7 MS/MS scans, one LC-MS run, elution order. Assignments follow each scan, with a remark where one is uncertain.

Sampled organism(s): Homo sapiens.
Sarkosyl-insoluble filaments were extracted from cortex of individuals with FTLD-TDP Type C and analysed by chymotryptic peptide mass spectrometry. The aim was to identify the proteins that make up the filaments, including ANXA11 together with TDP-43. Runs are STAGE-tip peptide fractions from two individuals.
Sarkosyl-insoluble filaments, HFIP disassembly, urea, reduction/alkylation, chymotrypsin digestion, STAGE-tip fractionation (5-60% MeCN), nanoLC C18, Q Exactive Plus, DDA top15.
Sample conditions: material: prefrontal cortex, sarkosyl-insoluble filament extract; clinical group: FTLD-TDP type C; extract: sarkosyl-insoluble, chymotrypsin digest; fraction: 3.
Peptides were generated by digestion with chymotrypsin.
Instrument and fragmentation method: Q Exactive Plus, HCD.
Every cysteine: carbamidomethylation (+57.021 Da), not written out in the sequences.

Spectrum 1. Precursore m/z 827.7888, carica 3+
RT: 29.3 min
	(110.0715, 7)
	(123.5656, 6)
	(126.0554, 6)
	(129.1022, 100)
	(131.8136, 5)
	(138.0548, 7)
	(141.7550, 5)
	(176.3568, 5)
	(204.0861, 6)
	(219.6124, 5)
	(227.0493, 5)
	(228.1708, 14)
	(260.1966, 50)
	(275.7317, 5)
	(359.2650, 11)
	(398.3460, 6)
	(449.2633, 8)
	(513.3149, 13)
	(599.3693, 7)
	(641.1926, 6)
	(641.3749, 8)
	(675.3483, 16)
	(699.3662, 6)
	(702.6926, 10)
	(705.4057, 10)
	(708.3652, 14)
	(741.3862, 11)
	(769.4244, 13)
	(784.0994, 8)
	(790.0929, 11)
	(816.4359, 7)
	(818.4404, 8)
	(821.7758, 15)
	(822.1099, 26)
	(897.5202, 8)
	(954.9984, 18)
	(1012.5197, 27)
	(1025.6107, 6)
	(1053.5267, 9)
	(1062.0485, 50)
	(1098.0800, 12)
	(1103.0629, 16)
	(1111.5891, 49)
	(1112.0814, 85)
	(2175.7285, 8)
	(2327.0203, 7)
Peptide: RAKKDNLAKQQQQQQN[Deamidated]DVVKL - likely; RAKKDNLAKQQQQQQ[Deamidated]NDVVKL - long shot
The peaks do not settle the modification site.
Peak identities for the first candidate: int(VK) at 228.1708, y2 at 260.1966, y3 at 359.2650, b8(2+) at 449.2633, b9(2+) at 513.3149, b5 at 599.3693, b11(2+) at 641.3749, b12(2+) at 705.4057, b13(2+) at 769.4244, y7 at 816.4359, prec-18(3+) at 821.7758, prec-17(3+) at 822.1099, b8 at 897.5202, b16(2+) at 954.9984, b17(2+) at 1012.5197, b9 at 1025.6107, b18-17(2+) at 1053.5267, b18(2+) at 1062.0485, b19-17(2+) at 1103.0629, b19(2+) at 1111.5891, b19(2+) iso1 at 1112.0814

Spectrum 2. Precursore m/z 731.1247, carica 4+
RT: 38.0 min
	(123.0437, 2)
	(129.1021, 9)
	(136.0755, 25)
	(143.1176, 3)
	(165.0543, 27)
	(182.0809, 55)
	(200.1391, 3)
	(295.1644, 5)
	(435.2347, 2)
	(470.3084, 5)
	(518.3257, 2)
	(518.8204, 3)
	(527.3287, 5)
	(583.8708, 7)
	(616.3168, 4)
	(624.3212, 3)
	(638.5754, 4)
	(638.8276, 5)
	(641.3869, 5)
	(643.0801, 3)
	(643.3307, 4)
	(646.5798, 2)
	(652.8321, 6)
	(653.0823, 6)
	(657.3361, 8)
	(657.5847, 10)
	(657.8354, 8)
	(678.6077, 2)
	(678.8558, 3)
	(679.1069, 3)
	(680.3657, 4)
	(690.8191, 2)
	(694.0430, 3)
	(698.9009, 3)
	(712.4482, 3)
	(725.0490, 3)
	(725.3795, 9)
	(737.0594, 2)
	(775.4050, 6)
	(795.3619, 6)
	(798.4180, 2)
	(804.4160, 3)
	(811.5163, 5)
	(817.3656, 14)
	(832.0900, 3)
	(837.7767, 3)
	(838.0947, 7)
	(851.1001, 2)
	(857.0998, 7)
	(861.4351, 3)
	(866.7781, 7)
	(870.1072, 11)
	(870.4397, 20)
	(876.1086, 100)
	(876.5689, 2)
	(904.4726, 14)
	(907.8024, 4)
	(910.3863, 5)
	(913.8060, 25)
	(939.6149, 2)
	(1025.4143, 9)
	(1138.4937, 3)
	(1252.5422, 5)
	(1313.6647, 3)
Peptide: DTTRDIDAKSKKSNIRIHEDSTGGIY via the M+1 peak - very likely
Peak identities: Imm-Y at 136.0755, y1 at 182.0809, int(AK) at 200.1391, y2 at 295.1644, b11(2+) at 616.3168, b12(2+) at 680.3657, b18(3+) at 694.0430, b19(3+) at 737.0594, b20(3+) at 775.4050, b21(3+) at 804.4160, b7 at 817.3656, b22(3+) at 838.0947, b23(3+) at 857.0998, b24(3+) at 876.1086, b25(3+) at 913.8060, b24(2+) at 1313.6647

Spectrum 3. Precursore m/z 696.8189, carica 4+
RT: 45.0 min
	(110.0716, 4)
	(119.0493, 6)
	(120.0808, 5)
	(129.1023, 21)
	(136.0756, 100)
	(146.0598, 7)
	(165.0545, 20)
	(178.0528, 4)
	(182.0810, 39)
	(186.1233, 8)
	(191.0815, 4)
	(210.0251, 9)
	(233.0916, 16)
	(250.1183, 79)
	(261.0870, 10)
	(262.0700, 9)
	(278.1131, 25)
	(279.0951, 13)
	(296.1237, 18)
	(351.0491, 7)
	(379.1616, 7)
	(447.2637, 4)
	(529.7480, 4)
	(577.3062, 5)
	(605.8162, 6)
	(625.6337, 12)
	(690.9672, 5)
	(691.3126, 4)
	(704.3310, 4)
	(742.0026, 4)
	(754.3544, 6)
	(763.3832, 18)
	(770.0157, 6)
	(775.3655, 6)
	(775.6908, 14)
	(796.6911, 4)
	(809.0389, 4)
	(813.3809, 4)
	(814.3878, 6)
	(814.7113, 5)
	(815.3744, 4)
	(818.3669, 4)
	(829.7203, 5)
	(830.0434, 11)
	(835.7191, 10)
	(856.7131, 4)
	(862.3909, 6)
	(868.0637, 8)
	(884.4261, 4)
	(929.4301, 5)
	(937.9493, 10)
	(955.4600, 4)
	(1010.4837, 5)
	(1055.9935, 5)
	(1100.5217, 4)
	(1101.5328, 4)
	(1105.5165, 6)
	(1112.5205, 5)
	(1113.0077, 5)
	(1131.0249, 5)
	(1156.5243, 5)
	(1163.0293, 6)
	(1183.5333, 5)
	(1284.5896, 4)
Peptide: NYTGM[Oxidation]GNSTNKKDAQSNAARDFVNY via the M+2 peak - very likely
Peak identities: Imm-F at 120.0808, Imm-Y at 136.0756, y1 at 182.0810, a2 at 250.1183, b2-17 at 261.0870, b2 at 278.1131, y2-17 at 279.0951, y2 at 296.1237, b3 at 379.1616, b22(3+) at 796.6911, y6 at 813.3809, y6 iso1 at 814.3878, b23(3+) at 829.7203, y23(3+) at 835.7191, y7 at 884.4261, y8 at 955.4600, y20(2+) at 1100.5217, y10 at 1156.5243, y11 at 1284.5896

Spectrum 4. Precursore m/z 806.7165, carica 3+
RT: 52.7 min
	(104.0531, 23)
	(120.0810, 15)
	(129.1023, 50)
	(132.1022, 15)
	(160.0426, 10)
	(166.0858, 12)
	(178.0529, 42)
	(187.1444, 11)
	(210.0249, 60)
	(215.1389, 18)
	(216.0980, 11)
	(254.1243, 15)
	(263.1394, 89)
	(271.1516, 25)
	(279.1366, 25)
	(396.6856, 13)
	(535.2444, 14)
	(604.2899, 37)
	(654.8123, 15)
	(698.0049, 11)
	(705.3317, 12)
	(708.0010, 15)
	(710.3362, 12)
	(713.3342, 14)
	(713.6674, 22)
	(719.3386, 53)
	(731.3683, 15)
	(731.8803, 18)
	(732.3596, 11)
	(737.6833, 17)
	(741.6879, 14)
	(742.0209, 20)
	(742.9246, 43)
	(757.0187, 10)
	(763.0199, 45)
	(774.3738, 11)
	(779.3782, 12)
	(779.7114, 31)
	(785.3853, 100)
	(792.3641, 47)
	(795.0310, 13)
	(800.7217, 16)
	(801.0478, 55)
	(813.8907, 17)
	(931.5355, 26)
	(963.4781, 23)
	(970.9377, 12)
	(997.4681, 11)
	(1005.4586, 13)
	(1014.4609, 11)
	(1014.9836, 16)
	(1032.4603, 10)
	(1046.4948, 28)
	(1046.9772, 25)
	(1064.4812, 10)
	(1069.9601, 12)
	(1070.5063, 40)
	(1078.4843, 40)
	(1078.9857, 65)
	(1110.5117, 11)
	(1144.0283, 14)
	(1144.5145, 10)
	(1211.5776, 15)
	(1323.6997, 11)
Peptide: SSSKRMN[Deamidated]TGEKTTMRDLSQM[Oxidation]L - very likely; SSSKRMN[Deamidated]TGEKTTM[Oxidation]RDLSQML - long shot
The peaks do not settle the modification site.
Peak identities for the first candidate: Imm-M at 104.0531, y1 at 132.1022, y2-64 at 215.1389, y2 at 279.1366, b7(2+) at 396.6856, b11(2+) at 604.2899, b12(2+) at 654.8123, b13(2+) at 705.3317, prec-64(3+) at 785.3853, b7 at 792.3641, prec-18(3+) at 800.7217, prec-17(3+) at 801.0478, y14(2+) at 813.8907, b18-18(2+) at 997.4681, y17(2+) at 1014.9836, b19(2+) at 1070.5063, y9 at 1110.5117, b20(2+) at 1144.0283, y10 at 1211.5776

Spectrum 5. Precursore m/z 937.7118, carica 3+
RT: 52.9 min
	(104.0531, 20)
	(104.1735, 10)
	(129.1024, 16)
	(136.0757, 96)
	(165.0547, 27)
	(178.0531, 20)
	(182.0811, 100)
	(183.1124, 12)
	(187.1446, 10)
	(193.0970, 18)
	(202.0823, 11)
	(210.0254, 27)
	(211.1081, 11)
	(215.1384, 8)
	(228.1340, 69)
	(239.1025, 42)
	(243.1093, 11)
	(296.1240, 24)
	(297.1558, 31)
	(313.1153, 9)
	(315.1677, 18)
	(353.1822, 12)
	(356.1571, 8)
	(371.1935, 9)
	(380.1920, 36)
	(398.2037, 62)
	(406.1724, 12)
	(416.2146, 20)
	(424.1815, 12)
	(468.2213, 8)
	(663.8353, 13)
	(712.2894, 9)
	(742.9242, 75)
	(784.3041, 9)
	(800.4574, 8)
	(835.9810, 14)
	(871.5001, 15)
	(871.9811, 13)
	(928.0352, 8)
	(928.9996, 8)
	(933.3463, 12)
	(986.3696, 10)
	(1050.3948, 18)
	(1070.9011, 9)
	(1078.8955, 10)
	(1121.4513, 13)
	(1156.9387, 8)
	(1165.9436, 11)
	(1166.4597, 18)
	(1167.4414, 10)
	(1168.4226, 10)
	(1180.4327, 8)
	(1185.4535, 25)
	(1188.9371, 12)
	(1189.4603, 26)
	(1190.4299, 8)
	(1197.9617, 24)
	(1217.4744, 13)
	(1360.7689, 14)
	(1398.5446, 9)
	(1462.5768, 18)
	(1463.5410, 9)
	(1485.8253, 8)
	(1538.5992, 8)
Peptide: LNSTPGGGSGMGGSGMGGYGRDGM[Oxidation]DNQGGY via the M+1 peak - very likely
Peak identities: Imm-M at 104.0531, Imm-Y at 136.0757, y1 at 182.0811, int(NS) at 202.0823, b2-17 at 211.1081, b2 at 228.1340, y2 at 239.1025, int(NQ) at 243.1093, y3 at 296.1240, b3-18 at 297.1558, b3 at 315.1677, int(PGGGS) at 356.1571, b4-18 at 398.2037, y4-18 at 406.1724, b4 at 416.2146, y4 at 424.1815, y11-18 at 1167.4414, y11-17 at 1168.4226, y11 at 1185.4535, y26-17(2+) at 1189.4603, y26(2+) at 1197.9617

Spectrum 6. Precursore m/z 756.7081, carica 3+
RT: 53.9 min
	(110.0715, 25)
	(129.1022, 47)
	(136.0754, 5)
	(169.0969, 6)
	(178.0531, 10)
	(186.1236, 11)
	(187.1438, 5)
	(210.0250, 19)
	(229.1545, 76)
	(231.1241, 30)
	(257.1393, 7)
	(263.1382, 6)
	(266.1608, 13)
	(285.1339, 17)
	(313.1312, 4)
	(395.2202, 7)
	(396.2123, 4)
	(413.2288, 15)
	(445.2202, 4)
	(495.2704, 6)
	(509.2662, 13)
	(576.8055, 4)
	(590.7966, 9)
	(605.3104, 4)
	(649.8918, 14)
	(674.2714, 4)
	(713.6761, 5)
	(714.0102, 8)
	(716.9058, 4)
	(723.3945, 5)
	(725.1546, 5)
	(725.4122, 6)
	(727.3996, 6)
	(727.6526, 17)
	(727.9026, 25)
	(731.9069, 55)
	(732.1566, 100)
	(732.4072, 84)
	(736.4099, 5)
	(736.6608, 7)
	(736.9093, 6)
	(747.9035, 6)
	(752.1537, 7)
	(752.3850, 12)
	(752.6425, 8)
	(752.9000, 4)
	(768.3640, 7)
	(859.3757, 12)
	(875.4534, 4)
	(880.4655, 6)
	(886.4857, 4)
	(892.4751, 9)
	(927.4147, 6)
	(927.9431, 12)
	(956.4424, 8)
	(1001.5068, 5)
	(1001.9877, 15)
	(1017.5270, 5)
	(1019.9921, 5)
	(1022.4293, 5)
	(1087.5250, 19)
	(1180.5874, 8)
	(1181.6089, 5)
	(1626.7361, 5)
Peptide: KHFPEAGIHYPDSTTGDGKPL via the M+1 peak - very likely
Peak identities: Imm-H at 110.0715, Imm-Y at 136.0754, y2 at 229.1545, b2 at 266.1608, b3-18 at 395.2202, b3 at 413.2288, b9(2+) at 509.2662, b10(2+) at 590.7966, y20(3+) at 713.6761, y20(3+) iso1 at 714.0102, y9 at 875.4534, b8 at 880.4655, y18(2+) at 927.9431, b9 at 1017.5270, b19(2+) at 1019.9921, y11 at 1087.5250, b10 at 1180.5874

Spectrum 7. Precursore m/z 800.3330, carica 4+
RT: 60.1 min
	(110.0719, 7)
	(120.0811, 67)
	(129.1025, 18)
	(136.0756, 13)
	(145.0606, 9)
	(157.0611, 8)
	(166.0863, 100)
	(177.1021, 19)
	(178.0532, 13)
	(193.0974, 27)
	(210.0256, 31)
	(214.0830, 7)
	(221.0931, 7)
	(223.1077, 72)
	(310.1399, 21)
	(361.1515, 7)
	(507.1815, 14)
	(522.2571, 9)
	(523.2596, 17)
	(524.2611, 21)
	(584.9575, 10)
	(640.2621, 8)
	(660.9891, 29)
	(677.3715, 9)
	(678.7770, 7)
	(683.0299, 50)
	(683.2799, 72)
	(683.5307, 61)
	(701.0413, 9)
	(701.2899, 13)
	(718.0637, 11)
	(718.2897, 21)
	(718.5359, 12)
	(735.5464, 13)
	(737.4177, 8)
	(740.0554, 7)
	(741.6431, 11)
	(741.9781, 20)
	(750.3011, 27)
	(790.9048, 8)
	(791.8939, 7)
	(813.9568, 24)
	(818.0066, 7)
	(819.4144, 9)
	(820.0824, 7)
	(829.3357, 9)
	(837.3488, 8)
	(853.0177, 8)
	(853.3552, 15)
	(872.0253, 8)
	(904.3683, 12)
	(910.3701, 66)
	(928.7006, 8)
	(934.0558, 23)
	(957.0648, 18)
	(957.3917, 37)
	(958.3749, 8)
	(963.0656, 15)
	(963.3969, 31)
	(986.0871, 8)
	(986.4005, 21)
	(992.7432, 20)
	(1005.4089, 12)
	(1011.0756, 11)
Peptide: GYGNDGFDDRMRDGRGMGGHGYGGAGDASSGF via the M+2 peak - very likely
Peak identities: Imm-H at 110.0719, Imm-F at 120.0811, Imm-Y at 136.0756, int(SG) at 145.0606, y1 at 166.0863, a2 at 193.0974, b2 at 221.0931, y2 at 223.1077, y3 at 310.1399, b5 at 507.1815, y7 at 640.2621, b13(2+) at 750.3011, b24(3+) at 829.3357, b25(3+) at 853.0177, b25(3+) iso1 at 853.3552, b26(3+) at 872.0253, b27(3+) at 910.3701, b28(3+) at 934.0558, b29(3+) at 963.0656, b29(3+) iso1 at 963.3969, y30(3+) at 992.7432, b31(3+) at 1011.0756